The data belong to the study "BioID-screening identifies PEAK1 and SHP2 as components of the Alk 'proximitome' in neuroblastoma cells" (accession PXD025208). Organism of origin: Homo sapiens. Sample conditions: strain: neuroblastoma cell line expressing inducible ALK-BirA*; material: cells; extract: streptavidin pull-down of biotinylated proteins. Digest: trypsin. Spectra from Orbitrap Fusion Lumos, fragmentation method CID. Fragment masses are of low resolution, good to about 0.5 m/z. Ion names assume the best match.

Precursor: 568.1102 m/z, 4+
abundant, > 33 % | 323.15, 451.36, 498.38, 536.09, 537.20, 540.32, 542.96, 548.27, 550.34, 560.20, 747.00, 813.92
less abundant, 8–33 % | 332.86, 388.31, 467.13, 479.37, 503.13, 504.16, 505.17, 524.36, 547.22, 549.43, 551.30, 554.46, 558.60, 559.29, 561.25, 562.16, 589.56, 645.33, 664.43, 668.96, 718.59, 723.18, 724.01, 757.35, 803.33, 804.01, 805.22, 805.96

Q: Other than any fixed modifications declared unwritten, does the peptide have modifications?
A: Yes, as follows: a TMTpro tag on the N-terminus, a TMTpro tag on K1 and a TMTpro tag on K13.

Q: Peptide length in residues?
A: It contains 13 residues.

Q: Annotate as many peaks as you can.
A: {"451.36": "y1 +K[TMTpro]", "664.43": "y3 +VN", "332.86": "y3++", "503.13": "y7++", "747.00": "b9++", "668.96": "y10++ or b7++", "718.59": "y11++ or b8++"}

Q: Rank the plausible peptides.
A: [TMTpro]-K[TMTpro]PVFNAAVGLVNK[TMTpro] - fairly confident

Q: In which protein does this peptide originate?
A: Histone-lysine N-methyltransferase ASH1L (ASH1L, Q9NR48), residues 290 to 302.